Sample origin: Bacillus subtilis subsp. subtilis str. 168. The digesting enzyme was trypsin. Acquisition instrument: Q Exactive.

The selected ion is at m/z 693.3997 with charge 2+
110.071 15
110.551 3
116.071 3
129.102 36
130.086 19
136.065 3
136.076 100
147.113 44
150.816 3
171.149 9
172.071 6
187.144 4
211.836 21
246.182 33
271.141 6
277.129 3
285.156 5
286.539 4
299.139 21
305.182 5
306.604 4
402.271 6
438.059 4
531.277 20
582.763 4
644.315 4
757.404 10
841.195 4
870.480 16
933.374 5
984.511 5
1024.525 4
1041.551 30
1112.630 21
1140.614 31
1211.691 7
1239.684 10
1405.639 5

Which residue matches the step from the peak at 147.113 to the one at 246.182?
Delta = 99.069; match: valine (V) (residue mass 99.068).

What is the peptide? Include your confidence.
RIMENLLNGVVK, 99%

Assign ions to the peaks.
129.102 → y1-H2O
130.086 → y1-NH3
147.113 → y1
172.071 → int NG
246.182 → y2
271.141 → int NGV
285.156 → int LNG
402.271 → y4
644.315 → b5
757.404 → b6
870.480 → b7
984.511 → b8
1024.525 → b9-NH3
1041.551 → b9
1112.630 → a10
1140.614 → b10
1211.691 → y11-H2O
1239.684 → b11